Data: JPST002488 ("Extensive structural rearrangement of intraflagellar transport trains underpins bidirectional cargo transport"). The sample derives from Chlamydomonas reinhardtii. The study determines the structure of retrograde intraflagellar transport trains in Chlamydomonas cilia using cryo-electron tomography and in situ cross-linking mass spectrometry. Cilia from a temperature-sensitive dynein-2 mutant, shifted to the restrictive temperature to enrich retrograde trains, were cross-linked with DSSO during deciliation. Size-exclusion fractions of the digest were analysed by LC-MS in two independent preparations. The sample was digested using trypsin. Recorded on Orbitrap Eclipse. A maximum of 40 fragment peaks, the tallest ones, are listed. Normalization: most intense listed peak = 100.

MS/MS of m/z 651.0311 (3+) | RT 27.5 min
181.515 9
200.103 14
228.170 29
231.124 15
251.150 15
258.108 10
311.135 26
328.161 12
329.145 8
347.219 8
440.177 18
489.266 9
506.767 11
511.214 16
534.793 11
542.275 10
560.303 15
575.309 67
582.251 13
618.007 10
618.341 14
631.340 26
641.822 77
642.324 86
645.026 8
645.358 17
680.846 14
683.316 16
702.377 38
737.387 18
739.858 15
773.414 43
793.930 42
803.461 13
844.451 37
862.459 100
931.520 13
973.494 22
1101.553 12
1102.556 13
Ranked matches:
- VKHLLYEHQNNITTLK [90%]
Theoretical neutral mass: 1950.0687 Da
Matched intensity: 39%
Backbone bonds with an ion: 8 of 15
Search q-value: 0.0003
From protein: Dynein regulatory complex subunit 4 (DRC4, Q7XJ96)
Location: 101-116
Organism: Chlamydomonas reinhardtii
Observed mass: 1950.071 Da
Annotation: [(228.170, "b2"), (347.219, "b3-H2O"), (534.793, "y9(2+)"), (575.309, "y14(3+)"), (618.007, "y15(3+)"), (618.341, "y15(3+) M+1"), (645.026, "precursor-H2O(3+)"), (645.358, "precursor-NH3(3+)"), (680.846, "y11(2+)"), (737.387, "y12(2+)"), (793.930, "y13(2+)"), (803.461, "y7"), (862.459, "y14(2+)"), (931.520, "y8")]